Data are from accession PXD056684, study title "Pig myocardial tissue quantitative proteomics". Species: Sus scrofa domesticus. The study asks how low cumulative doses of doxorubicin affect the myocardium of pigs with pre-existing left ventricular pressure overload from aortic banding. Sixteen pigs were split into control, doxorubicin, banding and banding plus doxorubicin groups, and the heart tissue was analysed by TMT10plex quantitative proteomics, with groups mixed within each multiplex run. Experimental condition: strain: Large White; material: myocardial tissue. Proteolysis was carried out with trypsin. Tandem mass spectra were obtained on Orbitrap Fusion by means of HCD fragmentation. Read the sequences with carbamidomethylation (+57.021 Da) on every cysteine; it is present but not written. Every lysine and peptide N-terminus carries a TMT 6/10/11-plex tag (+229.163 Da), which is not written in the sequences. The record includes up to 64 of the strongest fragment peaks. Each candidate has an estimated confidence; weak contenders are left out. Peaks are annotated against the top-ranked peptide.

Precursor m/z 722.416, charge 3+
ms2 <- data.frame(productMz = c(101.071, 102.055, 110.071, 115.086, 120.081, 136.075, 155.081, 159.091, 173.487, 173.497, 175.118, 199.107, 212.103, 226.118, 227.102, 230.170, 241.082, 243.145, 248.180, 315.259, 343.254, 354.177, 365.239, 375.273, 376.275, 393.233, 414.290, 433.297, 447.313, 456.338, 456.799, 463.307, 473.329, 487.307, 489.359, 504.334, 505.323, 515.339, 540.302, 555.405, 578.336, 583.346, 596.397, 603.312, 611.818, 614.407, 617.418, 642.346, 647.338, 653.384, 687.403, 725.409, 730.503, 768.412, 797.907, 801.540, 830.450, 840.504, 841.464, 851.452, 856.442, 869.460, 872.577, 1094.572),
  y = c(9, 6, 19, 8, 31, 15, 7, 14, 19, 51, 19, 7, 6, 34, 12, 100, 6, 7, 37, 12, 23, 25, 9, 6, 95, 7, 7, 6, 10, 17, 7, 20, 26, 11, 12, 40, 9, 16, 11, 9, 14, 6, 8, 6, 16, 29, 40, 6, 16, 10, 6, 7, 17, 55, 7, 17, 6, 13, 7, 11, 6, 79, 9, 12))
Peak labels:
mz,ion
376.275,y1
504.334,y2
617.418,y3
730.503,y4
801.540,y5
872.577,y6
393.233,b1
540.302,b2
653.384,b3
768.412,b4
869.460,b5
1094.572,b7
487.307,y2-NH3
851.452,b5-H2O
365.239,a1
841.464,a5
354.177,internal PQQ
101.071,imm Q
120.081,imm F
136.075,imm Y
230.170,whole tag
Proposed peptide: YFLDTPQQAAAILQK
Assignment confidence: very strong, 99%
Lower-ranked matches: none close
PTMs: only the fixed ones | Chemical formula: C95[13C]8H163N21[15N]2O27 | Calculated mass: 2164.2298 Da | Matched intensity: 51% | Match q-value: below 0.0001 | Neutral mass: 2164.226 Da